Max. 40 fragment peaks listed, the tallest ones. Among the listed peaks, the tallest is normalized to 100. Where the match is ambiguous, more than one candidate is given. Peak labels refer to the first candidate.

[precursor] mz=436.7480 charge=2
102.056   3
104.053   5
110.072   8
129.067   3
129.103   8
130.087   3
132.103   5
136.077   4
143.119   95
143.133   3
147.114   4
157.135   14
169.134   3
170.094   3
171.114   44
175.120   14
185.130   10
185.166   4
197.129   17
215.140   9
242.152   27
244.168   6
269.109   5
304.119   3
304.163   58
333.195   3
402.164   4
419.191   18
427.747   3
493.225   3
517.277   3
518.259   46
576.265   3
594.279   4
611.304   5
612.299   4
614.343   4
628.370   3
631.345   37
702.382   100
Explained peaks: 102.056 = immonium E, 143.119 = a2, 157.135 = int. IA-CO, 171.114 = b2, 175.120 = y1, 185.130 = int. IA, 242.152 = b3, 304.163 = y2, 402.164 = y3-NH3, 419.191 = y3, 518.259 = y4, 631.345 = y5, 702.382 = y6
Suggested sequence: GIALVDER, secure
Mods: none
Formula: C37H65N11O13
Calculated monoisotopic mass: 871.4763 Da
Precursor mass error: +5.9 ppm
Matched intensity: 79%
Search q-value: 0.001
From protein: CheW protein (SAMN02745219_02755, A0A1M6K151)
Location: 125-132
Measured neutral mass: 871.481 Da
Order taken from the database: G1-I2

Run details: Species sampled: Desulfofundulus sp. TPOSR. enzyme=trypsin. These are HCD spectra acquired on Orbitrap Exploris 480.